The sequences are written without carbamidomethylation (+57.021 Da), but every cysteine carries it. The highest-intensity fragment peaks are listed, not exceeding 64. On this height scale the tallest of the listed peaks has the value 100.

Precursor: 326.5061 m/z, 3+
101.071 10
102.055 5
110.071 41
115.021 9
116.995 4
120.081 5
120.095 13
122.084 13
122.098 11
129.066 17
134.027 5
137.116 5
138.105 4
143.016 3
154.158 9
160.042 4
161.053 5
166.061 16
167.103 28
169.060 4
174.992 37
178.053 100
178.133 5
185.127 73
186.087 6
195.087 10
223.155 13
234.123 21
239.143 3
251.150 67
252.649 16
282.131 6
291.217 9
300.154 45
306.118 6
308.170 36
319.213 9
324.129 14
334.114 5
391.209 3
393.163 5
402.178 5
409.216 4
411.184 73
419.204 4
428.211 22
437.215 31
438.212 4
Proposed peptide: LHGELQDR(+10.01) (99%)
Mods: a heavy SILAC label on R8
Molecular formula: C34[13C]6H66N10[15N]4O14
Mass error: -0.1 ppm
Explained intensity: 54%
Bond coverage: 6 of 7
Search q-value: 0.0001
Protein match: Nucleolar RNA helicase 2 (DDX21, Q9NR30)
Species: Homo sapiens
Order not shown by the fragments: L1-H2
Identified fragments: 101.071 Imm-Q, 102.055 Imm-E, 110.071 Imm-H, 185.127 y1, 195.087 internal-HG, 223.155 a2, 251.150 b2, 300.154 y2, 306.118 internal-HGE-H2O, 308.170 b3, 324.129 internal-HGE, 409.216 a4, 411.184 y3-NH3, 419.204 b4-H2O, 428.211 y3, 437.215 b4

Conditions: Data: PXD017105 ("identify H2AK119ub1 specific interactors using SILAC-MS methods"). Organism of origin: Homo sapiens. Conditions of this sample: strain: HEK293T; material: nuclear extract pull-down; extract: mononucleosome pull-down, in-gel digest; bait: H2AK119ub1 mononucleosome and unmodified H2A mononucleosome mixed. The enzyme used for digestion was trypsin. MS instrument: Q Exactive | fragmentation: HCD.